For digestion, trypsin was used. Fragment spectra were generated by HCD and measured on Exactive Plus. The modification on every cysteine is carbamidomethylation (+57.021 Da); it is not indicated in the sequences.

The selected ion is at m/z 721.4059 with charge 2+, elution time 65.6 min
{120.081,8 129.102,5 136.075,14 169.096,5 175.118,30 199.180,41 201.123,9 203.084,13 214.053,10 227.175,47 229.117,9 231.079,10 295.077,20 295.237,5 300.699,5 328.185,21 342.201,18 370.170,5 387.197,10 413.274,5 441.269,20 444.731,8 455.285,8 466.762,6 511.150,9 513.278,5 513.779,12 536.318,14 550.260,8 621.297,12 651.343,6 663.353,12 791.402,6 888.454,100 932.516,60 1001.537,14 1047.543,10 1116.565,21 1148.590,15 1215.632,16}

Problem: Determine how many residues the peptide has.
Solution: Peptide length = 13 residues.

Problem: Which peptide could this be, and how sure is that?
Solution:
1. LLVDLPAVAYPDR (99%)

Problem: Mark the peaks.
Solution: 136.075 = Imm-Y | 169.096 = int(PA) | 175.118 = y1 | 199.180 = a2 | 201.123 = int(DL-CO) | 227.175 = b2 | 229.117 = int(DL) | 328.185 = int(LVD) | 370.170 = y3-NH3 | 387.197 = y3 | 413.274 = a4 | 441.269 = b4 | 444.731 = y8 2+ | 550.260 = y4 | 621.297 = y5 | 791.402 = y7 | 888.454 = y8 | 1001.537 = y9 | 1116.565 = y10 | 1215.632 = y11
Probably co-isolated: M[+15.9949]M[+15.9949]TDPIADFLTR, 2+, precursor 721.83. Ions: 295.077 = b2 | 511.150 = b4 | 536.318 = y4 | 651.343 = y5 | 932.516 = y8 | 1047.543 = y9 | 1148.590 = y10